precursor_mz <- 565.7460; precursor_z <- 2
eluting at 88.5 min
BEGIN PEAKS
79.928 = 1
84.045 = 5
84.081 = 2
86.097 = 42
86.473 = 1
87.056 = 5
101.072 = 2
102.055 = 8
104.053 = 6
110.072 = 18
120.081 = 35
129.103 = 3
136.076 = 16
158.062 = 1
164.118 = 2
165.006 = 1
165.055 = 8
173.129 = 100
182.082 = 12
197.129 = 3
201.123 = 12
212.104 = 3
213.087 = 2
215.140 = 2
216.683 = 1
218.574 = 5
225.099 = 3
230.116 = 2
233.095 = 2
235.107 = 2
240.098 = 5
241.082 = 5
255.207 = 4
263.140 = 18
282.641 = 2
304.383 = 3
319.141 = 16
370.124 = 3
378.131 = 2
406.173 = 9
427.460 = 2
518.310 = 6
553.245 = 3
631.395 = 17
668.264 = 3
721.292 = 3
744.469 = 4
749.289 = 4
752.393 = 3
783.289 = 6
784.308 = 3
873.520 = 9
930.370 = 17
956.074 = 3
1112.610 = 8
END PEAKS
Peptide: SIFDDFSHY
Conf.: 0.99
Next best: n/a
Modified residues: none
Monoisotopic mass: 1129.4716 Da
Matched intensity: 64%
Cleavages seen: 7 of 8
Observed mass: 1129.477 Da
Order not fixed by the main ion series: S1-I2
Marked peaks: 86.097 Imm-L/I | 110.072 Imm-H | 120.081 Imm-F | 136.076 Imm-Y | 173.129 a2 | 182.082 y1 | 201.123 b2 | 225.099 int. SH | 235.107 int. FS | 319.141 y2 | 378.131 int. FDD | 406.173 y3 | 553.245 y4 | 668.264 y5 | 783.289 y6 | 930.370 y7

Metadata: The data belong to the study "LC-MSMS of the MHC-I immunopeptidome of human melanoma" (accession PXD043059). Organism of origin: Homo sapiens. Recorded for this sample: extract: MHC class I immunoprecipitated peptides. Take into account that no protease digestion was applied to these peptides. The instrument used was orbitrap.